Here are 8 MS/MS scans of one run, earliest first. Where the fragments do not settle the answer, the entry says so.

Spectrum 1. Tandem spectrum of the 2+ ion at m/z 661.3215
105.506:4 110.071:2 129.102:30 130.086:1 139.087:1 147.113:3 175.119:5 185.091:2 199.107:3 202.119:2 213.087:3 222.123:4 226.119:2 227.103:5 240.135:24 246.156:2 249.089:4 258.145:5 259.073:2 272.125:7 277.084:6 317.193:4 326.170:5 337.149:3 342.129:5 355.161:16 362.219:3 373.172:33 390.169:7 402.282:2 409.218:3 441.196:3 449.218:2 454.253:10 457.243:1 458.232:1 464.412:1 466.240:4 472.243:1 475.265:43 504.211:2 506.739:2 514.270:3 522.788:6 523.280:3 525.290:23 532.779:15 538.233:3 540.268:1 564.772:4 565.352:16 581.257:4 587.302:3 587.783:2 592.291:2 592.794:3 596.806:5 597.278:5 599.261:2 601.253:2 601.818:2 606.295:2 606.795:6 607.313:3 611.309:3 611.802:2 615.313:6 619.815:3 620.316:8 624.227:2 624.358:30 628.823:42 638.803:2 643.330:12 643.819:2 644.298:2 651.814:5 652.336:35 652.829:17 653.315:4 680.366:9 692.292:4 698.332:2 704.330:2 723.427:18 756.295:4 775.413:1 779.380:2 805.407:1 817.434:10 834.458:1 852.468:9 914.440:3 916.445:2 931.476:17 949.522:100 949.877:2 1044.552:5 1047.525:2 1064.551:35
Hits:
1. M(+15.99)EINHDYRVK with an M+1 precursor (90%)
Calculated mass: 1319.6292 Da | Neutral mass: 1320.628 Da (M+1 peak)
What each peak is: 147.113 [y1+] | 402.282 [y3+] | 565.352 [y4+] | 680.366 [y5+] | 817.434 [y6+] | 409.218 [y6++] | 931.476 [y7+] | 466.240 [y7++] | 1044.552 [y8+] | 522.788 [y8++] | 587.302 [y9++] | 277.084 [b2+] | 390.169 [b3+] | 504.211 [b4+] | 756.295 [b6+] | 538.233 [b8++] | 129.102 [y1-H2O+] | 130.086 [y1-NH3+] | 914.440 [y7-NH3+] | 457.243 [y7-H2O++] | 514.270 [y8-NH3++] | 213.087 [b2-CH4SO+] | 259.073 [b2-H2O+] | 326.170 [b3-CH4SO+] | 249.089 [a2+] | 628.823 [precursor-CH4SO++] | 651.814 [precursor-H2O++] | 110.071 [imm H]

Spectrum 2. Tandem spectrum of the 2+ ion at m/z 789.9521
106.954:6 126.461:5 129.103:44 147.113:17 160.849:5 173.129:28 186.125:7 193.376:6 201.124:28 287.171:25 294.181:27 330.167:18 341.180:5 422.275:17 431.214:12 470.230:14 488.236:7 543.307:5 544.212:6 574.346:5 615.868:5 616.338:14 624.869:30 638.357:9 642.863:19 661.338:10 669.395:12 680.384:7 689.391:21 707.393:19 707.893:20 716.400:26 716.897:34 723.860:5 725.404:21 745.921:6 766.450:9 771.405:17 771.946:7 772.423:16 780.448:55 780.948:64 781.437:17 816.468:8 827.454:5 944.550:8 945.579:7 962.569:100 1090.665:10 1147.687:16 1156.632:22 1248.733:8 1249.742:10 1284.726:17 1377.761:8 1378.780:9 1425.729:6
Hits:
1. SLETGKPVKTDKFK with an M+1 precursor (99%)
Calculated mass: 1576.8825 Da | Neutral mass: 1577.890 Da (M+1 peak)
What each peak is: 147.113 [y1+] | 294.181 [y2+] | 422.275 [y3+] | 638.357 [y5+] | 766.450 [y6+] | 962.569 [y8+] | 1090.665 [y9+] | 1147.687 [y10+] | 574.346 [y10++] | 1248.733 [y11+] | 624.869 [y11++] | 1377.761 [y12+] | 689.391 [y12++] | 201.124 [b2+] | 330.167 [b3+] | 431.214 [b4+] | 488.236 [b5+] | 616.338 [b6+] | 1156.632 [b11+] | 1284.726 [b12+] | 642.863 [b12++] | 716.400 [b13++] | 129.103 [y1-H2O+] | 944.550 [y8-H2O+] | 615.868 [y11-H2O++] | 680.384 [y12-H2O++] | 470.230 [b5-H2O+] | 707.393 [b13-H2O++] | 707.893 [b13-NH3++] | 173.129 [a2+] | 780.448 [precursor-H2O++] | 780.948 [precursor-NH3++] | 186.125 [internal-GK] | 287.171 [internal-TGK] | 669.395 [internal-PVKTDK] | 716.897 [b13++ 13C] | 1249.742 [y11+ 13C]

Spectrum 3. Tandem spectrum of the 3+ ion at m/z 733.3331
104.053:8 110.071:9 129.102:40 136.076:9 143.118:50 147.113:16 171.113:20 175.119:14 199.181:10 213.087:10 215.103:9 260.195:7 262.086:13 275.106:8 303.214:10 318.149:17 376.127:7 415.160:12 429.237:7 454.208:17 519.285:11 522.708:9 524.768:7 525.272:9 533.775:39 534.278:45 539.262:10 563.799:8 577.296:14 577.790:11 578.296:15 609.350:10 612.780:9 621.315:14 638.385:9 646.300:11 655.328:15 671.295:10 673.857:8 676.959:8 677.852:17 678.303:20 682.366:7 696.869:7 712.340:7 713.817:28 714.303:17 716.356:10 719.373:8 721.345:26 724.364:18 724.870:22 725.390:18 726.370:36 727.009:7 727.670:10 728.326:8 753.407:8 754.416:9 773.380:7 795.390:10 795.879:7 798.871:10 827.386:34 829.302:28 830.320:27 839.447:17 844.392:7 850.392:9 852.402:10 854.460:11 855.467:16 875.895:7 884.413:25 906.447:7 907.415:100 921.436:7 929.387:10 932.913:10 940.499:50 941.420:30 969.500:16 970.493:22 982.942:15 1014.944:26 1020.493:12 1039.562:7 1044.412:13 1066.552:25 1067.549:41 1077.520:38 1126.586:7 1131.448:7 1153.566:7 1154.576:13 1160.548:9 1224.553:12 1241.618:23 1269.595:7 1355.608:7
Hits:
1. NSHM(+15.99)DLDVDSPDTDSYKLK with an M+2 precursor (55%)
2. NSH(+15.99)MDLDVDSPDTDSYKLK with an M+2 precursor (35%)
Localization is not certain.
Neutral mass: 2196.977 Da (M+2 peak)
What each peak is under the best match: 147.113 [y1+] | 260.195 [y2+] | 638.385 [y5+] | 753.407 [y6+] | 854.460 [y7+] | 969.500 [y8+] | 1066.552 [y9+] | 533.775 [y9++] | 1153.566 [y10+] | 577.296 [y10++] | 829.302 [b7+] | 415.160 [b7++] | 129.102 [y1-H2O+] | 524.768 [y9-H2O++] | 104.053 [imm M] | 110.071 [imm H] | 136.076 [imm Y] | 525.272 [y9-H2O++ 13C] | 534.278 [y9++ 13C] | 754.416 [y6+ 13C] | 855.467 [y7+ 13C] | 1067.549 [y9+ 13C] | 1154.576 [y10+ 13C]

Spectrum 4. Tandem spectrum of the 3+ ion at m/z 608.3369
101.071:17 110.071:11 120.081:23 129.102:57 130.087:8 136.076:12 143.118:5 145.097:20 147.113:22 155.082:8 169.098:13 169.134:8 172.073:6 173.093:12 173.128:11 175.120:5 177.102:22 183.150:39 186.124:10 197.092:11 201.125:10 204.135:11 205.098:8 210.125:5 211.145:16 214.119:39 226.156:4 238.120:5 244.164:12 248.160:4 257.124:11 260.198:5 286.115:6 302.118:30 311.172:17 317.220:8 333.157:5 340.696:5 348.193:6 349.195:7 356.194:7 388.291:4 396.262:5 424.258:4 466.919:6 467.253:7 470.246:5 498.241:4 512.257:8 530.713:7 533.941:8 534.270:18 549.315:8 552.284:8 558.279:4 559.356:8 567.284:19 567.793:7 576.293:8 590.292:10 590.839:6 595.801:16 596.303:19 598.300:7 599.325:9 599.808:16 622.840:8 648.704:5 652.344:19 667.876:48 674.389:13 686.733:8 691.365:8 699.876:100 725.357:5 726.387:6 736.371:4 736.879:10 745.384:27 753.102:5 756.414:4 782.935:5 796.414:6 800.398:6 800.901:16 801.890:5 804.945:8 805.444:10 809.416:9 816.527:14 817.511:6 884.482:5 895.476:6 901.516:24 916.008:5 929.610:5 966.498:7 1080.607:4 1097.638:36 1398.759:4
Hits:
1. VNPIPGM(+15.99)PVNIDNKIGK with an M+1 precursor (65%)
2. VNPIP(+15.99)GMPVNIDNKIGK with an M+1 precursor (30%)
Localization is not certain.
Neutral mass: 1821.989 Da (M+1 peak)
What each peak is under the best match: 147.113 [y1+] | 204.135 [y2+] | 317.220 [y3+] | 559.356 [y5+] | 674.389 [y6+] | 901.516 [y8+] | 1097.638 [y10+] | 549.315 [y10++] | 622.840 [y11++] | 1398.759 [y13+] | 699.876 [y13++] | 756.414 [y14++] | 804.945 [y15++] | 214.119 [b2+] | 311.172 [b3+] | 424.258 [b4+] | 725.357 [b7+] | 129.102 [y1-H2O+] | 130.087 [y1-NH3+] | 884.482 [y8-NH3+] | 1080.607 [y10-NH3+] | 590.839 [y11-CH4SO++] | 667.876 [y13-CH4SO++] | 691.365 [y13-NH3++] | 197.092 [b2-NH3+] | 186.124 [a2+] | 396.262 [a4+] | 302.118 [internal-PGM(+15.99)] | 498.241 [internal-PGM(+15.99)PV] | 512.257 [internal-PIPGM(+15.99)] | 805.444 [y15++ 13C]

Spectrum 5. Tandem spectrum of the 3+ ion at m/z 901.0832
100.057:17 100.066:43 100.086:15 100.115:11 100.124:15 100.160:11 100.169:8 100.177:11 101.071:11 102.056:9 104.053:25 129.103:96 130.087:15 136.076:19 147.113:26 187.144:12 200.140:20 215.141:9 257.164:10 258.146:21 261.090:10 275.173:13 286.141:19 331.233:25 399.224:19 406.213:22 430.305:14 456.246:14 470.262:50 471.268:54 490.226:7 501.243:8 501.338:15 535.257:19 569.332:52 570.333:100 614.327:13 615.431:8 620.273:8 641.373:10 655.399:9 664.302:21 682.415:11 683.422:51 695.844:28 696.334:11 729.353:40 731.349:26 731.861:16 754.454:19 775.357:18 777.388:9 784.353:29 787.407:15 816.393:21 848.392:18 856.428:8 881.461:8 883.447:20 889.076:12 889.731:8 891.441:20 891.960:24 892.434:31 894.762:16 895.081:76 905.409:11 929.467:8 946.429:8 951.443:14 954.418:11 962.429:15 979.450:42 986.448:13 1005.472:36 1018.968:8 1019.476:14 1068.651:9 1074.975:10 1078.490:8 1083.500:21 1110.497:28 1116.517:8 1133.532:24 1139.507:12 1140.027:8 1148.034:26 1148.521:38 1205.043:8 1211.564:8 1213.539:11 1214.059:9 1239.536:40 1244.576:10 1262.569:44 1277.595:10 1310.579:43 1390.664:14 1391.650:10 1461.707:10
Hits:
1. SREGALDSYMEAKEQNNLEEMQK with an M+1 precursor (99%)
Calculated mass: 2699.2167 Da | Neutral mass: 2700.228 Da (M+1 peak)
What each peak is: 147.113 [y1+] | 275.173 [y2+] | 406.213 [y3+] | 535.257 [y4+] | 664.302 [y5+] | 777.388 [y6+] | 891.441 [y7+] | 1005.472 [y8+] | 1133.532 [y9+] | 1262.569 [y10+] | 1390.664 [y11+] | 695.844 [y11++] | 1461.707 [y12+] | 731.349 [y12++] | 986.448 [y16++] | 501.243 [b5+] | 614.327 [b6+] | 729.353 [b7+] | 816.393 [b8+] | 979.450 [b9+] | 490.226 [b9++] | 1110.497 [b10+] | 1239.536 [b11+] | 620.273 [b11++] | 1310.579 [b12+] | 784.353 [b14++] | 848.392 [b15++] | 905.409 [b16++] | 962.429 [b17++] | 1018.968 [b18++] | 1083.500 [b19++] | 1148.034 [b20++] | 1213.539 [b21++] | 129.103 [y1-H2O+] | 130.087 [y1-NH3+] | 257.164 [y2-H2O+] | 258.146 [y2-NH3+] | 1116.517 [y9-NH3+] | 1244.576 [y10-H2O+] | 775.357 [b14-H2O++] | 1074.975 [b19-NH3++] | 1139.507 [b20-NH3++] | 1205.043 [b21-NH3++] | 895.081 [precursor-NH3+++] | 200.140 [internal-AK] | 261.090 [internal-ME] | 101.071 [imm Q] | 102.056 [imm E] | 104.053 [imm M] | 136.076 [imm Y] | 1019.476 [b18++ 13C]

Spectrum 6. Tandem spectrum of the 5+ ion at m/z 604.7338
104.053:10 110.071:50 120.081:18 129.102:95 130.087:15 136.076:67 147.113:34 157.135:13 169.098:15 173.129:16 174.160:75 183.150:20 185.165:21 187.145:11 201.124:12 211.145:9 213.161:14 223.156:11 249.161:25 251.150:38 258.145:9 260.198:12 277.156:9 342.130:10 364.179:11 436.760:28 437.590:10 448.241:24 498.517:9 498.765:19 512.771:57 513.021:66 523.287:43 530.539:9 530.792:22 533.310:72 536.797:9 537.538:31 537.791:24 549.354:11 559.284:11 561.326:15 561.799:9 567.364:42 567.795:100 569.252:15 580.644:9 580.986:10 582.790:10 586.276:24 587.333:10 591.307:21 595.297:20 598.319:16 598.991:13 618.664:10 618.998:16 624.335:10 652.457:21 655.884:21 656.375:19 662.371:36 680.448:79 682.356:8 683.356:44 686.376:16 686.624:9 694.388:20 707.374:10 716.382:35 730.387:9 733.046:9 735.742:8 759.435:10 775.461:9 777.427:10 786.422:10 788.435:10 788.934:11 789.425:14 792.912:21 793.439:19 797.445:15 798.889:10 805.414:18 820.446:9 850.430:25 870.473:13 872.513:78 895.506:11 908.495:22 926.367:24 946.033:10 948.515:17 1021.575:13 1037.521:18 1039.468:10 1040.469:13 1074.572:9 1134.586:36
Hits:
1. YLKLKGEEVIHVGGTDNHGVPITLTAEK with an M+1 precursor (90%)
Calculated mass: 3017.6186 Da | Neutral mass: 3018.633 Da (M+1 peak)
What each peak is: 147.113 [y1+] | 448.241 [y4+] | 561.326 [y5+] | 662.371 [y6+] | 775.461 [y7+] | 872.513 [y8+] | 436.760 [y8++] | 805.414 [y16++] | 277.156 [b2+] | 655.884 [b11++] | 437.590 [b11+++] | 870.473 [b16++] | 580.644 [b16+++] | 618.664 [b17+++] | 683.356 [b19+++] | 716.382 [b20+++] | 786.422 [b22+++] | 129.102 [y1-H2O+] | 130.087 [y1-NH3+] | 258.145 [y2-H2O+] | 249.161 [a2+] | 110.071 [imm H] | 136.076 [imm Y] | 618.998 [b17+++ 13C]

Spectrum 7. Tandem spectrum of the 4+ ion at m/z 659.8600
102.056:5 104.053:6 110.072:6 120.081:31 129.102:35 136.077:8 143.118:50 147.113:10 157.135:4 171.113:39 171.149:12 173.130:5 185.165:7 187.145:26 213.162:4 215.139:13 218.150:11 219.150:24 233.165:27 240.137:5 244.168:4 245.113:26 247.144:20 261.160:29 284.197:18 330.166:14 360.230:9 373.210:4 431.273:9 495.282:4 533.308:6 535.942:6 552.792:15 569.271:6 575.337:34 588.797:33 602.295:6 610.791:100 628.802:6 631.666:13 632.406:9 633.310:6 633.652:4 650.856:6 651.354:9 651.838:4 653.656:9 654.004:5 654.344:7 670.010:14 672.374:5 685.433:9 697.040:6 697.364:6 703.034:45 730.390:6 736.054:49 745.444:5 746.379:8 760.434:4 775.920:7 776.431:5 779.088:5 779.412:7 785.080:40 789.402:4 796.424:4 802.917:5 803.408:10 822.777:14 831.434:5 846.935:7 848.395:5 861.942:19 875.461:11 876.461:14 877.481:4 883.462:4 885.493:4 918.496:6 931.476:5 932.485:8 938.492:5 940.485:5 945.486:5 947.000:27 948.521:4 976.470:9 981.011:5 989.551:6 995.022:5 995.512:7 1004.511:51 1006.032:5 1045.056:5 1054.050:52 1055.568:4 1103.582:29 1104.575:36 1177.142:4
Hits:
1. AVIFVVDGLGDRPDKNGN(-17.03)TPLKEAK (45%)
2. AVIFVVDGLGDRPDKN(-17.03)GNTPLKEAK (25%)
Localization is not certain.
Neutral mass: 2635.411 Da
What each peak is under the best match: 147.113 [y1+] | 218.150 [y2+] | 685.433 [y6+] | 775.920 [y14++] | 861.942 [y16++] | 918.496 [y17++] | 947.000 [y18++] | 631.666 [y18+++] | 1004.511 [y19++] | 670.010 [y19+++] | 1054.050 [y20++] | 703.034 [y20+++] | 1103.582 [y21++] | 736.054 [y21+++] | 785.080 [y22+++] | 822.777 [y23+++] | 171.113 [b2+] | 284.197 [b3+] | 431.273 [b4+] | 877.481 [b17++] | 129.102 [y1-H2O+] | 330.166 [y3-NH3+] | 938.492 [y18-NH3++] | 995.512 [y19-H2O++] | 1045.056 [y20-H2O++] | 143.118 [a2+] | 185.165 [internal-VI-CO] | 213.162 [internal-VI] | 219.150 [internal-FV-CO] | 233.165 [internal-IF-CO] | 247.144 [internal-FV] | 261.160 [internal-IF] | 360.230 [internal-VIF] | 102.056 [imm E] | 120.081 [imm F]

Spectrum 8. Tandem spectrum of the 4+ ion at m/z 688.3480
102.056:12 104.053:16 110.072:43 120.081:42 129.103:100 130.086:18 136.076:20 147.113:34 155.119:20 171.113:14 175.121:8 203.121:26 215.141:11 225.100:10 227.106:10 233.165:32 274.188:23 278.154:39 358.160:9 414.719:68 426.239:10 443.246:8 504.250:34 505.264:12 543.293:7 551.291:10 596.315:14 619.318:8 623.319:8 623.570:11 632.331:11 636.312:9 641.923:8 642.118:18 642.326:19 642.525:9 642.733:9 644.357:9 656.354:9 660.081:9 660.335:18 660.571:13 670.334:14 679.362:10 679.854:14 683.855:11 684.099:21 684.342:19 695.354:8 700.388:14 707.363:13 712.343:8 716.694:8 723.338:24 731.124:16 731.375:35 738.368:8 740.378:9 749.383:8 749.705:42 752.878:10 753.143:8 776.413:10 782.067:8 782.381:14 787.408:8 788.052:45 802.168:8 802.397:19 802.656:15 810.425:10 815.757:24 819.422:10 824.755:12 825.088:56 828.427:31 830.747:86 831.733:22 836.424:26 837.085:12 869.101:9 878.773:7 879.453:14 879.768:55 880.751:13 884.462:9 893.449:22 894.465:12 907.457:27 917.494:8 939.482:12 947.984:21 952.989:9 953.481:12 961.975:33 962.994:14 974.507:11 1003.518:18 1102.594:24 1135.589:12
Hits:
1. IFKDLGRDDLNIIAYHPGAVPEMK and a calcium ion in place of two protons (+37.947 Da), position not fixed by the fragments (90%)
Neutral mass: 2749.363 Da
What each peak is: 147.113 [y1+] | 278.154 [y2+] | 504.250 [y4+] | 731.375 [y7+] | 828.427 [y8+] | 414.719 [y8++] | 884.462 [y16++] | 788.052 [y21+++] | 830.747 [y22+++] | 879.768 [y23+++] | 660.081 [y23++++] | 712.343 [b6+] | 893.449 [b15++] | 961.975 [b16++] | 716.694 [b19+++] | 749.705 [b20+++] | 782.067 [b21+++] | 825.088 [b22+++] | 129.103 [y1-H2O+] | 130.086 [y1-NH3+] | 656.354 [y6-H2O+] | 810.425 [y8-H2O+] | 952.989 [b16-H2O++] | 953.481 [b16-NH3++] | 233.165 [a2+] | 684.342 [a6+] | 683.855 [precursor-H2O++++] | 684.099 [precursor-NH3++++] | 171.113 [internal-LG] | 227.106 [internal-PE] | 102.056 [imm E] | 104.053 [imm M] | 110.072 [imm H] | 120.081 [imm F] | 136.076 [imm Y] | 660.335 [y23++++ 13C]

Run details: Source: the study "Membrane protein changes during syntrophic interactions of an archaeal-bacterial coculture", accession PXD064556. Species in the dataset: Nitratidesulfovibrio vulgaris str. Hildenborough and Methanococcus maripaludis S2. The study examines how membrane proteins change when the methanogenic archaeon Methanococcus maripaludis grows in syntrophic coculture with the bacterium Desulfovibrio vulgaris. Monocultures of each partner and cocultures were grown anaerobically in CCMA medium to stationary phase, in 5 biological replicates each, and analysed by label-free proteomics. Protease used: trypsin. Mass spectrometer: Orbitrap Exploris 480. Fragmentation method: HCD.